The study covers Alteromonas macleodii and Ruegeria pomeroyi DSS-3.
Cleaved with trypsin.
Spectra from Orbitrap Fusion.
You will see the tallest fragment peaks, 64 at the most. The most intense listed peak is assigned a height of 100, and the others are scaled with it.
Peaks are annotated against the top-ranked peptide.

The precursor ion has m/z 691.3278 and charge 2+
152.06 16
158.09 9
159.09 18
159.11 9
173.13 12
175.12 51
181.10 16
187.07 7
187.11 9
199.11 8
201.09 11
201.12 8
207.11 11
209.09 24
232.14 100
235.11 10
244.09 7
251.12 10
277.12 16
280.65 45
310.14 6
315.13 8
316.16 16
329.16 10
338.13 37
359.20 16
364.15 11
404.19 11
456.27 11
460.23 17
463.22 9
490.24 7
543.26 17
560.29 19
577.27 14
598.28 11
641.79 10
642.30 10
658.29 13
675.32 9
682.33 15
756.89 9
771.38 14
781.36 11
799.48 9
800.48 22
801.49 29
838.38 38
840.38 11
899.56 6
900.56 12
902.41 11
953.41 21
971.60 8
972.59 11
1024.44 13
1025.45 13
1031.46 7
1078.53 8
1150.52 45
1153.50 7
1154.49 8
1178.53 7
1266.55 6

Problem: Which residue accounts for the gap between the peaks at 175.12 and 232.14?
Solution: Peak-to-peak difference 57.02; matches glycine (G), residue mass 57.02.

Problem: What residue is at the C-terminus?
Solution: R, that is, arginine.

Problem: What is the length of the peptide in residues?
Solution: 12 residues.

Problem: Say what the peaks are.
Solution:
y2 232.14
y1 175.12
b10 1150.52
y5 560.29
y5-NH3 543.26
y8++ 460.23
b3-H2O 316.16
internal-FE 277.12
precursor-H2O++ 682.33
y7-NH3 771.38
y6-NH3 658.29
y8-NH3 902.41
internal-SFE 364.15
y10++ 598.28
internal-SF-CO 207.11
internal-SF 235.11
y11++ 13C 642.30
y3-H2O 329.16
y11++ 641.79
b2 187.11
b4 463.22
y6 675.32
a2 159.11
y1-NH3 158.09
y9-NH3 1031.46
y10-NH3 1178.53

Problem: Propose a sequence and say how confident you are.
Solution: VSFEMLDGRDGR (very high, 99%)
Probable co-eluting peptide: EPEADGGFSWER, 2+, precursor 690.30. Ions: y3 490.24, y4 577.27, y6 781.36, y7 838.38, y8 953.41, y9 1024.44